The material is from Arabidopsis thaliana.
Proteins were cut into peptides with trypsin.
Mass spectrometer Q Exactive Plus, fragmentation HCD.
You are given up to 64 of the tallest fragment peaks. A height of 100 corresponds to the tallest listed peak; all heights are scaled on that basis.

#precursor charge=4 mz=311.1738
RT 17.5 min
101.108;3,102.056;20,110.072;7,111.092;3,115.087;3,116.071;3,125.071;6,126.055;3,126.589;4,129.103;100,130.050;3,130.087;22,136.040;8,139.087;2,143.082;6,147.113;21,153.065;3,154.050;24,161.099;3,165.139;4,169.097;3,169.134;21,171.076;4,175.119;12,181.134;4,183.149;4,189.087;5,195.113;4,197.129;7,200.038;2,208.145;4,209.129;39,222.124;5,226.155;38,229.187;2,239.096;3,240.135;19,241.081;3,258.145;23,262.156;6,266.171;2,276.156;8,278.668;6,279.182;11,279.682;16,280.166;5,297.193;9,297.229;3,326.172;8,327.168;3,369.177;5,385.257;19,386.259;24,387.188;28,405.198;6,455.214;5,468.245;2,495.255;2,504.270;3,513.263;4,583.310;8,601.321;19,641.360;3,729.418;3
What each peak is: y1 +K 147.11, y2 +E 276.16, y3 +E 405.20, y4 +V 504.27, y5 +P 601.32, y6 +K 729.42, b2 +KP 226.16, b3 +A 297.19, b5 +SE 513.26, b6 +K 641.36, y1-H2O 129.10, y1-NH3 130.09, y2-H2O 258.15, y3-H2O 387.19, y5-H2O 583.31, b2-H2O 208.15, b2-NH3 209.13, b3-H2O 279.18, b3-NH3 280.17, b5-H2O 495.26, a1 101.11, internal PVE 326.17, internal PVEE 455.21, immonium E 102.06
Potential peptides:
- KPASEKPVEEK	99%
PTMs: none
Monoisotopic mass: 1240.6663 Da
Error: -0.2 ppm
Explained intensity: 59%
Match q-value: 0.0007
Protein match: Histone H2B.11 (At5g59910, P40283)
Position in protein: 13-23
Taxon: Arabidopsis thaliana
Residues whose order the peaks leave open: K1-P2, S4-E5